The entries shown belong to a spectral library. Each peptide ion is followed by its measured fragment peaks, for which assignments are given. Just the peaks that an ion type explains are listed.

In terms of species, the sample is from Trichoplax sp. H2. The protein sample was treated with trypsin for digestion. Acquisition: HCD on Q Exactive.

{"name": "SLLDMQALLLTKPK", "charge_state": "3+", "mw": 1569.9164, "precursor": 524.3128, "peakList": {"129.1018": [340, "y1-18"],"130.0862": [79, "y1-17"],"147.1127": [82, "y1"],"173.1284": [1000, "a2"],"201.1231": [410, "b2"],"226.1550": [58, "y2-18"],"227.1384": [58, "y2-17"],"244.1655": [262, "y2"],"586.3876": [112, "y5"],"685.9048": [126, "y12^2+"],"699.4711": [115, "y6"],"812.5632": [56, "y7"],"883.6077": [73, "y8"]}}
Chance of being right: 99%